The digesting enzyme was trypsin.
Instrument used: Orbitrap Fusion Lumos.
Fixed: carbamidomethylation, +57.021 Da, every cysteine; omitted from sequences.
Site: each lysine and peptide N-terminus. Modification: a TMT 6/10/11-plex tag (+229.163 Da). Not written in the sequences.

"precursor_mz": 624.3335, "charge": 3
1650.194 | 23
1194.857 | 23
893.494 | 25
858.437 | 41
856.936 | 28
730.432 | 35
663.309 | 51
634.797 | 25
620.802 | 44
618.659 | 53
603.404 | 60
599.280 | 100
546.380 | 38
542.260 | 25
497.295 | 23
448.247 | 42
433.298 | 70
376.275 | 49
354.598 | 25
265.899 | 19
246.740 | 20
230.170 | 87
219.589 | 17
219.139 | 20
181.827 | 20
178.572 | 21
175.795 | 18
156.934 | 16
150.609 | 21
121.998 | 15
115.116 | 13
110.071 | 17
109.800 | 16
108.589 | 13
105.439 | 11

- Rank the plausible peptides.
  DRGTYTCNAGIGK [almost certain, 99%]

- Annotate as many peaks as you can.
  599.280	b8^2
230.170	tag ion
433.298	y2
603.404	y4
618.659	prec-NH3^3
663.309	b10^2
376.275	y1
546.380	y3
634.797	b9^2
542.260	b7^2

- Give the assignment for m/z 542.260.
  Assignment for m/z 542.260: b7^2, i.e. the first 7 residues (DRGTYTC), charge 2+.

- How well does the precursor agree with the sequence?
  That is an error of +0.7 ppm, since the calculated m/z is 624.3330.